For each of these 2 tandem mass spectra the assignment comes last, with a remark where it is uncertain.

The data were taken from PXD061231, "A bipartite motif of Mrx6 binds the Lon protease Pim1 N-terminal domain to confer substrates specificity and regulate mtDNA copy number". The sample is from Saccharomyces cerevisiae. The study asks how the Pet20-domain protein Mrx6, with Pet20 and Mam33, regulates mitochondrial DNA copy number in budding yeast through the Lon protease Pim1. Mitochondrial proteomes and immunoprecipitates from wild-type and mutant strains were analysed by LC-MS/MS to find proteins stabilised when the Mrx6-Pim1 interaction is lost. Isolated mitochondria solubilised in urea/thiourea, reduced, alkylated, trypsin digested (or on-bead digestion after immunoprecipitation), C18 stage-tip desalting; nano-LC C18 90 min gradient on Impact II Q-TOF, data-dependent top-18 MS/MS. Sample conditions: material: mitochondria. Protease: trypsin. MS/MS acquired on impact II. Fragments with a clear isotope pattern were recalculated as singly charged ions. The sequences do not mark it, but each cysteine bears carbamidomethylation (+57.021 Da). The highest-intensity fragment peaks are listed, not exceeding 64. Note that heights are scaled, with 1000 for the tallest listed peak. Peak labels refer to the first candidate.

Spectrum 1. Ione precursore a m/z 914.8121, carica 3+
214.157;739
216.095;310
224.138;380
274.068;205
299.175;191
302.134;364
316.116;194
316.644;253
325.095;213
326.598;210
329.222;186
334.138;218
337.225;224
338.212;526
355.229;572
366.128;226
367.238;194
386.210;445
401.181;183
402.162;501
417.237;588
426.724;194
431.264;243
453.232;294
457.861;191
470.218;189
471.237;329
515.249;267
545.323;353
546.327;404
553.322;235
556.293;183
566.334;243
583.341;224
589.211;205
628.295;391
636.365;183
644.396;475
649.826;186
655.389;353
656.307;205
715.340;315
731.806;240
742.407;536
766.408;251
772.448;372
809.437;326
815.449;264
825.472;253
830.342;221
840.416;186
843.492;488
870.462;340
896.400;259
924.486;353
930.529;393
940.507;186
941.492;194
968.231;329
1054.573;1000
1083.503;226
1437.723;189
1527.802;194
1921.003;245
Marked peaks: 214.16 [a2] | 224.14 [b2-H2O] | 316.12 [internal-DAE] | 337.23 [b3-H2O] | 338.21 [b3-NH3] | 355.23 [b3] | 402.16 [internal-DSAQ] | 417.24 [y4] | 545.32 [y5] | 583.34 [b5] | 636.37 [b6-H2O] | 644.40 [y6] | 766.41 [b7-NH3] | 772.45 [y7] | 825.47 [y8-H2O] | 843.49 [y8] | 870.46 [b8] | 930.53 [y9] | 941.49 [b9] | 1054.57 [b10]
Assignment: QIIIDAESALNEWTLDSAQVKPTLS
Posterior probability: 0.90

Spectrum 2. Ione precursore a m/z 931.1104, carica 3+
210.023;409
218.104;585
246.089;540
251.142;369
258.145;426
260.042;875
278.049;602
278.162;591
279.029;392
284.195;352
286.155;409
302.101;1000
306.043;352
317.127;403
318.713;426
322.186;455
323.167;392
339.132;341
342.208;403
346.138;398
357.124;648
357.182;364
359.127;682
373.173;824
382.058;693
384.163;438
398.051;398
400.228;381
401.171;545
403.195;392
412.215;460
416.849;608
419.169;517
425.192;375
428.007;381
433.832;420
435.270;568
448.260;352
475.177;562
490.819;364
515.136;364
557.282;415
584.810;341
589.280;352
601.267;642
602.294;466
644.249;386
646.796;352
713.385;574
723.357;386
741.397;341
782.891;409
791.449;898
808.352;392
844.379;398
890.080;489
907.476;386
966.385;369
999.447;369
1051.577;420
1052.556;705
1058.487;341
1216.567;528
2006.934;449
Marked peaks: 302.10 [b3] | 373.17 [a4] | 401.17 [b4] | 448.26 [y4] | 644.25 [b6] | 1058.49 [y9] | 1216.57 [y11]
Assignment: ADDVENYGTVIGIDLGTTYSCVAVMK
Posterior probability: 0.60